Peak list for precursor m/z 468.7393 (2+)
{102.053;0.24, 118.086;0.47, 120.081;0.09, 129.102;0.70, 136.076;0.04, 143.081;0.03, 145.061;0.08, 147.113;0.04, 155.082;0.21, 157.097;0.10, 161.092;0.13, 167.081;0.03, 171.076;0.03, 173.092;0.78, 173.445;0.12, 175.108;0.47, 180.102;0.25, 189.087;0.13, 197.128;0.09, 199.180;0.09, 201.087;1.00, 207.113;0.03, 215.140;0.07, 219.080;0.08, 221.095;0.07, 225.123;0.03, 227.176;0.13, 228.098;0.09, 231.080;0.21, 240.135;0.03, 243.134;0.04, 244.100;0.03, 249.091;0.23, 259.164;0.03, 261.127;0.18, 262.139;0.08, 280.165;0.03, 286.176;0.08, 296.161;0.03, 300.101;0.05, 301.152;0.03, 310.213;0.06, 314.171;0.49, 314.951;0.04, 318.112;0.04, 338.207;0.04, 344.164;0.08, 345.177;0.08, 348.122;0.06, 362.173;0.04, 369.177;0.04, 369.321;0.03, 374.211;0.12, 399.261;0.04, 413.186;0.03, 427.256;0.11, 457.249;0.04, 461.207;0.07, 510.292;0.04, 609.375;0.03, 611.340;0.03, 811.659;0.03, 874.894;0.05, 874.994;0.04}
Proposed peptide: AELLM(+15.99)TSGV 0.99
Modified residues: oxidation on M5
Theoretical neutral mass: 935.4634 Da
Error: +0.7 ppm
Bonds covered: 6 of 8
Measured neutral mass: 935.464 Da
Residues whose order the peaks leave open: A1-E2, M5-T6
Annotated peaks:
{102.053;0.24 "n/a", 118.086;0.47 "y1", 120.081;0.09 "n/a", 129.102;0.70 "n/a", 136.076;0.04 "n/a", 143.081;0.03 "n/a", 145.061;0.08 "int(SG)", 147.113;0.04 "n/a", 155.082;0.21 "n/a", 157.097;0.10 "y2-H2O", 161.092;0.13 "int(TS-CO)", 167.081;0.03 "n/a", 171.076;0.03 "int(TS-H2O)", 173.092;0.78 "a2", 173.445;0.12 "n/a", 175.108;0.47 "y2", 180.102;0.25 "n/a", 189.087;0.13 "int(TS)", 197.128;0.09 "n/a", 199.180;0.09 "int(LL-CO)", 201.087;1.00 "b2", 207.113;0.03 "n/a", 215.140;0.07 "int(EL-CO)", 219.080;0.08 "n/a", 221.095;0.07 "int(M(+15.99)T-CO)", 225.123;0.03 "int(EL-H2O)", 227.176;0.13 "int(LL)", 228.098;0.09 "n/a", 231.080;0.21 "int(M(+15.99)T-H2O)", 240.135;0.03 "n/a", 243.134;0.04 "int(EL)", 244.100;0.03 "n/a", 249.091;0.23 "int(M(+15.99)T)", 259.164;0.03 "n/a", 261.127;0.18 "int(LM(+15.99))", 262.139;0.08 "y3", 280.165;0.03 "n/a", 286.176;0.08 "a3", 296.161;0.03 "b3-H2O", 300.101;0.05 "n/a", 301.152;0.03 "n/a", 310.213;0.06 "n/a", 314.171;0.49 "b3", 314.951;0.04 "n/a", 318.112;0.04 "n/a", 338.207;0.04 "n/a", 344.164;0.08 "int(LM(+15.99)T-H2O)", 345.177;0.08 "y4-H2O", 348.122;0.06 "n/a", 362.173;0.04 "int(LM(+15.99)T)", 369.177;0.04 "n/a", 369.321;0.03 "n/a", 374.211;0.12 "int(LLM(+15.99))", 399.261;0.04 "a4", 413.186;0.03 "n/a", 427.256;0.11 "b4", 457.249;0.04 "n/a", 461.207;0.07 "n/a", 510.292;0.04 "b5-CH4SO", 609.375;0.03 "n/a", 611.340;0.03 "b6-CH4SO", 811.659;0.03 "n/a", 874.894;0.05 "n/a", 874.994;0.04 "n/a"}

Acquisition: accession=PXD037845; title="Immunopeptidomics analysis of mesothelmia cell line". Taxon: Homo sapiens. No protease step here; the peptides were measured undigested. For these measurements the instrument was Orbitrap Fusion.